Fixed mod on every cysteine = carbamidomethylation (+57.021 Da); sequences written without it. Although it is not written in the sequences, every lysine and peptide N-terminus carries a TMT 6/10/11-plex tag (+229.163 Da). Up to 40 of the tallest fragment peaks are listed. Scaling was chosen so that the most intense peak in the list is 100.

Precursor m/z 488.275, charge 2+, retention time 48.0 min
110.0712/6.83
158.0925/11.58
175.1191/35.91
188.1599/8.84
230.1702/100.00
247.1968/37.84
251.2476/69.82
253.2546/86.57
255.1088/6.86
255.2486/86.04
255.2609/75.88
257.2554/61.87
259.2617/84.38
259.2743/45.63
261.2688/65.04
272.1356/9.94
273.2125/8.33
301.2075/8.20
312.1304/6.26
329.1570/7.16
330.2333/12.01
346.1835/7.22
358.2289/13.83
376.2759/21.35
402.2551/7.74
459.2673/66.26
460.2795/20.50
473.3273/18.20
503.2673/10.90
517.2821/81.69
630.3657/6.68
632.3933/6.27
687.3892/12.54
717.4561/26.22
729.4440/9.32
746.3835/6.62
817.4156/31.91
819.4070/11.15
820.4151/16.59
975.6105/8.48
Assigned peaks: 158.0925 is y1-17; 175.1191 is y1; 230.1702 is intact tag; 272.1356 is y2-17; 273.2125 is a1; 301.2075 is b1; 329.1570 is y3-17; 346.1835 is y3; 402.2551 is b2; 459.2673 is y4; 517.2821 is b3; 630.3657 is b4; 687.3892 is b5
Peptide call: ATDIGNR [very strong, 99%]
Modifications: only the fixed ones | Molecular formula: C37[13C]4H71N12[15N]O14 | Matched intensity: 30% | Cleavages seen: 6 of 6 | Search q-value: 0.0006 | Source protein: alpha-1,2-Mannosidase (MGAL_10B083154, A0A8B6FRB4) | Protein's organism: Mytilus galloprovincialis | Residues whose order the peaks leave open: none

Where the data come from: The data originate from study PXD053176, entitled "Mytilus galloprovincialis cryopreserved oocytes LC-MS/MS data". Origin (species): Mytilus galloprovincialis. Protease used: trypsin. The experiment used LTQ Orbitrap Elite as its mass spectrometer.